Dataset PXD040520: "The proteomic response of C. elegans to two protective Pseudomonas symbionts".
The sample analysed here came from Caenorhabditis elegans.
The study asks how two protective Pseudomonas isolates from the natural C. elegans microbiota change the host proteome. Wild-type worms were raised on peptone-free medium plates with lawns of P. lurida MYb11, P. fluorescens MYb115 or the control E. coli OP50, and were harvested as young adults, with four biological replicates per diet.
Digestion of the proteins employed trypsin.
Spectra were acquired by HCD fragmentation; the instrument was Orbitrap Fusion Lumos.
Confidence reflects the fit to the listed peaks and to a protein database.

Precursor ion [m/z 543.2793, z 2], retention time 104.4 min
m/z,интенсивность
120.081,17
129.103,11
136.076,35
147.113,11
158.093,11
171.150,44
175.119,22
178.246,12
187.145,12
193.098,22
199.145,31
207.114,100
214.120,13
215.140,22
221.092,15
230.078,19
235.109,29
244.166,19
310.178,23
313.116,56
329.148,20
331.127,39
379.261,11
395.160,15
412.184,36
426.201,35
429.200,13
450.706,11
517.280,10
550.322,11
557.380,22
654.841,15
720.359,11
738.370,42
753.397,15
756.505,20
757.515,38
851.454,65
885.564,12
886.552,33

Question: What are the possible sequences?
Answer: SFIEDAIYK (prob. 95%)

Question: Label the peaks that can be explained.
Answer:
| m/z | ion |
|---|---|
| 147.113 | y1 |
| 310.178 | y2 |
| 738.370 | y6 |
| 851.454 | y7 |
| 235.109 | b2 |
| 129.103 | y1-H2O |
| 720.359 | y6-H2O |
| 207.114 | a2 |
| 429.200 | internal IEDA |
| 120.081 | imm(F) |
| 136.076 | imm(Y) |

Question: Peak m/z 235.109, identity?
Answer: The peak at m/z 235.109 is the ion b2, which here means the first 2 residues (SF), charge 1+.

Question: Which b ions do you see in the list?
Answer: b2.